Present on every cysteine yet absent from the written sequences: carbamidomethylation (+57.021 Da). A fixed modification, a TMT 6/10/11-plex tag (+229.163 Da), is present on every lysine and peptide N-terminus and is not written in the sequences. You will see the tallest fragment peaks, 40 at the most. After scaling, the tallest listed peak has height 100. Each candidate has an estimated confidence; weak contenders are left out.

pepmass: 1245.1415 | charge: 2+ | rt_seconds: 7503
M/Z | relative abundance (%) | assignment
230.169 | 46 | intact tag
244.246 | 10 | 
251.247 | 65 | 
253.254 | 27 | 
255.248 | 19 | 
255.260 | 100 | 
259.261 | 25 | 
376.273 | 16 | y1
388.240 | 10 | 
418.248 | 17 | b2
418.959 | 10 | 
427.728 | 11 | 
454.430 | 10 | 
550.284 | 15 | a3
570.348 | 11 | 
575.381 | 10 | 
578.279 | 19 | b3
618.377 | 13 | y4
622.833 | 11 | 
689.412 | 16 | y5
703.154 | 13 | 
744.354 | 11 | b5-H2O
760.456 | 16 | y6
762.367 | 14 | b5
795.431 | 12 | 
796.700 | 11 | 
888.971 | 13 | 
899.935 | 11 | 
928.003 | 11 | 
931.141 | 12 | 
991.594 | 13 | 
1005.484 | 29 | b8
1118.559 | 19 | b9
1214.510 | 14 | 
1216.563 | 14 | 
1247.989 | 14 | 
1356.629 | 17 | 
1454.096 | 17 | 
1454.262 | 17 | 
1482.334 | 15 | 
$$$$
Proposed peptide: TSCPSTAALVYEGYAAGNAK
Est. probability: 90%
PTMs: only the fixed ones
Chemical formula: C103[13C]8H175N25[15N]2O35S
Theoretical neutral mass: 2488.2674 Da
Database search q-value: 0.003
Protein's organism: Mytilus galloprovincialis
Order not shown by the fragments: T1-S2, P4-S5, T6-A8, V10-Y14, G17-A19

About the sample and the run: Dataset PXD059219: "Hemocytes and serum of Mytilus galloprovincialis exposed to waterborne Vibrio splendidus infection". The sample was obtained from Mytilus galloprovincialis. The sample: run type: fraction series; material: hemocytes; tmt mix: 5 control and 5 Vibrio splendidus infected pools; fraction: high pH fraction 5. The peptides come from proteins digested with trypsin. The instrument was LTQ Orbitrap Elite.